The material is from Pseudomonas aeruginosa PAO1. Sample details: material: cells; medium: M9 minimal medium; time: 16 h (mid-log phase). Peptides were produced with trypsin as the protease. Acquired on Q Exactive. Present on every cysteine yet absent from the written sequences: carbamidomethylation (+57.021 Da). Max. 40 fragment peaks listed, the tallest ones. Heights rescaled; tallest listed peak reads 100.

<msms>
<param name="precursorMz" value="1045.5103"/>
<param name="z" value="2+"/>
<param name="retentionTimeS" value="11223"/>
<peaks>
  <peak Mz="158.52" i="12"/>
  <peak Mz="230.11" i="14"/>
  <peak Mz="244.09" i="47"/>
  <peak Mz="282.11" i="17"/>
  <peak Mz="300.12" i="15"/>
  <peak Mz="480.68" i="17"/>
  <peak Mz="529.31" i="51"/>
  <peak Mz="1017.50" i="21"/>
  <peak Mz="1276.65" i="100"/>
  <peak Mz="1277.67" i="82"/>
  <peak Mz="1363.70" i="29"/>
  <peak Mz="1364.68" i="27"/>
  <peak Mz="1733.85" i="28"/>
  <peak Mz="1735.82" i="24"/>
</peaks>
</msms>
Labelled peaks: b2 244.09; int. PDS-H2O 282.11; int. PDS 300.12; y5 529.31; y11 1276.65; y12 1363.70; y16 1733.85
Best candidate: ENLPDSASPLNFFESPLGR
Conf.: 0.90
Modified residues: none; Share of listed intensity explained: 59%; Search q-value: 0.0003; Protein match: DUF2059 domain-containing protein (PA0309, Q9I6I2); Residues: 83-101; Species: Pseudomonas aeruginosa; Neutral mass: 2089.006 Da; Order not fixed by the main ion series: E1-N2, P4-A7, P9-E14, S15-R19